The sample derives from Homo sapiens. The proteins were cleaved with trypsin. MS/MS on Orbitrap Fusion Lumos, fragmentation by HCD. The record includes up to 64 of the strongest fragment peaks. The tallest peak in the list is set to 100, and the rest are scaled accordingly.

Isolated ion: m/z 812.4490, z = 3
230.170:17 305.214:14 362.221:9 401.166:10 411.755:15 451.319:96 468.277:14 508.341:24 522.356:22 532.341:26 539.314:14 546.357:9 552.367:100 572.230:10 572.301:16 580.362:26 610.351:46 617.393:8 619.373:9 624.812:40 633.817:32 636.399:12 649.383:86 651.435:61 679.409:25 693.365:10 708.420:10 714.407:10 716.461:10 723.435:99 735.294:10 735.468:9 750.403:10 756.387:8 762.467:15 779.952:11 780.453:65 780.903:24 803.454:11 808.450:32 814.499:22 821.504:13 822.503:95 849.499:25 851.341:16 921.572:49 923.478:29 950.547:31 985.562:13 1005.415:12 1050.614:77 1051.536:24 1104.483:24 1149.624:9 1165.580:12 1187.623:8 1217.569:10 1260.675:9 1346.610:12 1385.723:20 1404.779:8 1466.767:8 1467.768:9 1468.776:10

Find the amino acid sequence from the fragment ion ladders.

The precursor at m/z 812.4490 with charge 3+ has a neutral mass of 2434.325 Da.

Series: y; read from: C-terminus; start: water plus a proton (19.018):
y1 451.319: +432.301 = K(+304.21)
y2 552.367: +101.048 = T
y3 651.435: +99.068 = V
y4 814.499: +163.064 = Y
y6 985.562: +171.063 = a gap consistent with G + N
y8 1187.623: +202.061 = a gap consistent with A + M, or D + S
y10 1385.723: +198.100 = a gap consistent with P + T
The whole peptide (MH+) lies 1049.61 above the last y ion, matching a stretch of undetermined residues

b ions, from the N-terminus, starting at a proton (1.007):
b1 468.277: +467.270 = Y with the terminal +304.21
b2 539.314: +71.037 = A
b3 610.351: +71.037 = A
b4 723.435: +113.084 = L/I
b5 822.503: +99.068 = V
b6 921.572: +99.069 = V
b7 1050.614: +129.042 = E

Result: (+304.21)-YAALVVE{198.100}{202.061}{171.063}YVTK(+304.21), incomplete where a mass is shown. Mass does not tell L from I, so L stands for either.

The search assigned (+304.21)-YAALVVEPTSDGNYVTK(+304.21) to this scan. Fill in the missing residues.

198.100: PT, 198.100 by calculation
202.061: SD, 202.059 by calculation
171.063: GN, 171.064 by calculation
The whole peptide comes to 2434.324 Da, against 2434.325 measured.

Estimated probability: 0.99
Assigned peaks:
| m/z | ion |
|---|---|
| 305.214 | cleaved tag |
| 401.166 | internal PTSD |
| 451.319 | y1 |
| 468.277 | b1 |
| 539.314 | b2 |
| 552.367 | y2 |
| 572.230 | internal PTSDGN |
| 610.351 | b3 |
| 651.435 | y3 |
| 693.365 | y10^2 |
| 723.435 | b4 |
| 814.499 | y4 |
| 822.503 | b5 |
| 921.572 | b6 |
| 985.562 | y6 |
| 1050.614 | b7 |
| 1187.623 | y8 |
| 1385.723 | y10 |